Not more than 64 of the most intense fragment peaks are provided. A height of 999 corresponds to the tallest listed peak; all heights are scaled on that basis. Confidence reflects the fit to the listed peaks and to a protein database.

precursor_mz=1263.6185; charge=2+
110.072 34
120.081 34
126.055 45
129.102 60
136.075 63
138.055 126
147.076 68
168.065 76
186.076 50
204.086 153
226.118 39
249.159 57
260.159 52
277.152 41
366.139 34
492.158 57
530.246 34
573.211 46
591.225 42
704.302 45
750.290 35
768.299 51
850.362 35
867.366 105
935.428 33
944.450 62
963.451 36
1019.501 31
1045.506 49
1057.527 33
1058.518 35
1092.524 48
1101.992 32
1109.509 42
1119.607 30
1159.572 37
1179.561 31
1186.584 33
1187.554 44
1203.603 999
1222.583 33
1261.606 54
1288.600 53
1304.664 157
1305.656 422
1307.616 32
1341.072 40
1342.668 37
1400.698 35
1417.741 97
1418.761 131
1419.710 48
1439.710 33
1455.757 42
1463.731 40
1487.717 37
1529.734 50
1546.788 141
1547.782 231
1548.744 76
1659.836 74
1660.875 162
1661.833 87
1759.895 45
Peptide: LYSSSDDVIELTPSNFNREVIQ
How sure: probable
Also possible: none
Modified residues: none; Formula: C110H172N28O40; Theoretical neutral mass: 2525.2286 Da; Error: -2.4 ppm; Explained intensity: 45%; Cleavages seen: 9 of 21; Protein match: Protein disulfide-isomerase A6 (Pdia6, Q922R8); Position in protein: 20-41; Protein's organism: Mus musculus; Neutral mass: 2525.222 Da; Residues the ladder does not order: L1-Y2, S3-D7, P13-V20
Labelled peaks: {"immonium F": 120.081, "immonium Y": 136.075, "y1": 147.076, "a2": 249.159, "y2": 260.159, "b2": 277.152, "b7-H2O": 750.290, "b7": 768.299, "b8": 867.366, "b10": 1109.509, "y10-NH3": 1186.584, "y10": 1203.603, "b11": 1222.583, "y11": 1304.664, "y12-NH3": 1400.698, "y12": 1417.741, "y13-NH3": 1529.734, "y13": 1546.788, "y13 M+1": 1547.782}

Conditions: The sample was prepared from Mus musculus. Experimental condition: extract: 80% acetonitrile supernatant, HLB solid phase extraction, reduced and alkylated peptides. Undigested sample; no protease applied. The peptides were measured on Q Exactive.